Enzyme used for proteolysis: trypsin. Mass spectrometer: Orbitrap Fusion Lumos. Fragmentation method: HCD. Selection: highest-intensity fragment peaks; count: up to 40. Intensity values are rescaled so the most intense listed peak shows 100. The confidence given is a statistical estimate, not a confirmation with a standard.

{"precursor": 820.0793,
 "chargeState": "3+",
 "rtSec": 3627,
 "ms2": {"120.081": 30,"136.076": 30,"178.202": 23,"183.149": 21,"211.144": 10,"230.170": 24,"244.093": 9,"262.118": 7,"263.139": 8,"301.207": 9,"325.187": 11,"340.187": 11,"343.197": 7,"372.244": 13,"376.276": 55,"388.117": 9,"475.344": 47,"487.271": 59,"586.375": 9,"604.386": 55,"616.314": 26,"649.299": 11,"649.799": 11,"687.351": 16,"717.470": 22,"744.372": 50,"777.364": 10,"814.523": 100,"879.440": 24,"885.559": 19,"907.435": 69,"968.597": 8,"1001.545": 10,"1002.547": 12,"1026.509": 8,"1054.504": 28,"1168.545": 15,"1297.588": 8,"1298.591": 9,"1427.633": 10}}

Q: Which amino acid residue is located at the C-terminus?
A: Lysine, symbol K.

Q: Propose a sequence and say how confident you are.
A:
#1 [TMT6plex]-AAN[Deamidated]EAGYFNEEM[Oxidation]APIEVK[TMT6plex] - 0.99

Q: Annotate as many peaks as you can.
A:
| m/z | ion |
|---|---|
| 814.523 | y5 |
| 907.435 | b7 |
| 487.271 | b3 |
| 604.386 | y3 |
| 376.276 | y1 |
| 744.372 | b6 |
| 475.344 | y2 |
| 136.076 | immonium Y |
| 120.081 | immonium F |
| 1054.504 | b8 |
| 616.314 | b4 |
| 879.440 | a7 |
| 230.170 | whole tag |
| 717.470 | y4 |
| 183.149 | int. PI-CO |
| 885.559 | y6 |
| 687.351 | b5 |
| 1168.545 | b9 |
| 372.244 | b2 |
| 340.187 | int. PIE |
| 211.144 | int. PI |
| 244.093 | int. NE |
| 301.207 | b1 |
| 586.375 | y3-H2O |
| 1298.591 | b10 isotope |
| 1026.509 | a8 |
| 968.597 | y7-CH4SO |
| 1297.588 | b10 |
| 262.118 | int. FN |

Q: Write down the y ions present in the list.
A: y1, y2, y3, y4, y5 and y6.

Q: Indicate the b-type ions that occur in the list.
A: b1, b2, b3, b4, b5, b6, b7, b8, b9 and b10.

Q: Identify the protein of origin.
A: 3-ketoacyl-CoA thiolase, mitochondrial (Acaa2, Q8BWT1), residues 192 to 209.

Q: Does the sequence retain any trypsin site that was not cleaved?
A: Count: 0.